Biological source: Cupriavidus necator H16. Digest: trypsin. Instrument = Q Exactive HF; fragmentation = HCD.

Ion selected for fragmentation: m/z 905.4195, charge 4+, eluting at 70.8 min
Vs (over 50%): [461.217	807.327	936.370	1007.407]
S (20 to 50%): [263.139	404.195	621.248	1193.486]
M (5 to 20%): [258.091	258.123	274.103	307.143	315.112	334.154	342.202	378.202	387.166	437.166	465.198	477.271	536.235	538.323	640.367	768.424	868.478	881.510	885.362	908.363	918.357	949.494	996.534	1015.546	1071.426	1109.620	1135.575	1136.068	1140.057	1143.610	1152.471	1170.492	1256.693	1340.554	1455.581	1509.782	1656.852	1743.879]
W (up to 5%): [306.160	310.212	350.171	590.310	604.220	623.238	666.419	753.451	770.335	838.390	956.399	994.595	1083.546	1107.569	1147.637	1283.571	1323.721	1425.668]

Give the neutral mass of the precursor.
Applying (m/z − 1.00728) × 4 yields 3617.649 Da.

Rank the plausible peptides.
YVSDASFDADVLQSDKPVLLDFWAEWC[Carbamidomethyl]GPC[Carbamidomethyl]K
Probability correct: 99%

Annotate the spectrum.
| m/z | ion |
|---|---|
| 258.091 | int PC[Carbamidomethyl] |
| 258.123 | int WA |
| 263.139 | b2 |
| 274.103 | int SDA |
| 306.160 | int FW-CO |
| 307.143 | y2 |
| 310.212 | int PVL |
| 315.112 | int C[Carbamidomethyl]GP |
| 334.154 | int FW |
| 342.202 | int LLD |
| 350.171 | b3 |
| 387.166 | y3-NH3 |
| 404.195 | y3 |
| 461.217 | y4 |
| 465.198 | b4 |
| 536.235 | b5 |
| 538.323 | int PVLLD |
| 604.220 | y5-NH3 |
| 621.248 | y5 |
| 770.335 | b7 |
| 807.327 | y6 |
| 885.362 | b8 |
| 918.357 | y7-H2O |
| 936.370 | y7 |
| 956.399 | b9 |
| 1007.407 | y8 |
| 1071.426 | b10 |
| 1140.057 | b21^2 |
| 1170.492 | b11 |
| 1193.486 | y9 |
| 1283.571 | b12 |
| 1340.554 | y10 |
| 1455.581 | y11 |

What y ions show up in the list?
y2, y3, y4, y5, y6, y7, y8, y9, y10 and y11.

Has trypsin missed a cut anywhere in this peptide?
No missed sites.